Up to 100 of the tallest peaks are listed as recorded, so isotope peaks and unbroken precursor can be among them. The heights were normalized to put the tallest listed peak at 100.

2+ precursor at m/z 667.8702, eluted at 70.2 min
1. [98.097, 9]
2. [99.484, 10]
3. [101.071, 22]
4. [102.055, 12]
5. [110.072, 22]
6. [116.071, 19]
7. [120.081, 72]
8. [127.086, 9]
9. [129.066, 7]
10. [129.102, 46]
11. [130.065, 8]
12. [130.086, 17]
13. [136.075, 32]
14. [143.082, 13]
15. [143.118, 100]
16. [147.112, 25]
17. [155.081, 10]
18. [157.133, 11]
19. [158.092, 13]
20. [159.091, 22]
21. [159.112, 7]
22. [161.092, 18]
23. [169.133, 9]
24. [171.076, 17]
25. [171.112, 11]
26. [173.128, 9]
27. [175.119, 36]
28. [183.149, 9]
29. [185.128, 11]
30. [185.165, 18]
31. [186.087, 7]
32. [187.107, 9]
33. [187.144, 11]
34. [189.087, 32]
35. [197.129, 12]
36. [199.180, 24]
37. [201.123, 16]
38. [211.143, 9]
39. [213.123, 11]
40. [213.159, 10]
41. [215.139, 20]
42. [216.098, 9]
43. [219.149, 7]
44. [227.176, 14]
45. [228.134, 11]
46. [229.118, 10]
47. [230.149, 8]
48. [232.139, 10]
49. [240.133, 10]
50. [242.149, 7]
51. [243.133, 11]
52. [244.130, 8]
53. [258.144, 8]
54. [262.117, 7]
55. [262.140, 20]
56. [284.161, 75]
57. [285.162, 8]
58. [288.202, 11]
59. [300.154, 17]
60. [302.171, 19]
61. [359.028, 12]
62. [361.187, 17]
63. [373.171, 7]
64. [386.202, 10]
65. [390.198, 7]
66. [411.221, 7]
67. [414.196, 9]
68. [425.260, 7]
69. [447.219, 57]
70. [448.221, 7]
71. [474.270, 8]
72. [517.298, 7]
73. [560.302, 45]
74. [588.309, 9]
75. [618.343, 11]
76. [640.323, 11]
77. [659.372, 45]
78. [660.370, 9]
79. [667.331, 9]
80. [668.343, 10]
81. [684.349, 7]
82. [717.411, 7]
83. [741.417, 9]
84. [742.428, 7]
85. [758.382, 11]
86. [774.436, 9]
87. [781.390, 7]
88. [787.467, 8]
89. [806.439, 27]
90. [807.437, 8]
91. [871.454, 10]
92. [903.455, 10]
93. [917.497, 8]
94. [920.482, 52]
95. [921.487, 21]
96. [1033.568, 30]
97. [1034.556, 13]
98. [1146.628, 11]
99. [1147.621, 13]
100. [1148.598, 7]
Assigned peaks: 284.161 b3-H2O, 120.081 imm. F, 447.219 y4, 920.482 y8, 129.102 y1-H2O, 659.372 y6, 560.302 y5, 189.087 b2, 1033.568 y9, 806.439 y7, 147.112 y1, 101.071 imm. Q, 921.487 y8 iso1, 262.140 y2, 302.171 b3, 161.092 a2, 171.076 b2-H2O, 130.086 y1-NH3, 361.187 internal-NFV, 903.455 y8-NH3, 660.370 y6 iso1, 414.196 internal-LGQD, 285.162 b3-H2O iso1, 807.437 y7 iso1, 244.130 y2-H2O, 474.270 internal-LNFV, 373.171 y3-NH3, 390.198 y3, 448.221 y4 iso1
Assignment: STLLNFVLGQDK 0.99
Mods: none
Molecular formula: C60H99N15O19
Monoisotopic mass: 1333.7242 Da
Cleavages seen: 10 of 11
Protein: G domain-containing protein (PHATRDRAFT_40200, B7GAR9)
Position in protein: 466-477
Precursor neutral mass: 1333.726 Da
Stretches of unproven order: S1-T2

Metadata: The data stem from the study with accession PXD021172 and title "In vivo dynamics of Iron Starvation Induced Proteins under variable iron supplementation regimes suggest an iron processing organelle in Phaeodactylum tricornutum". This one is from Phaeodactylum tricornutum. Recorded for this sample: material: cells. The peptides come from proteins digested with trypsin. Note that the instrument was Q Exactive Plus.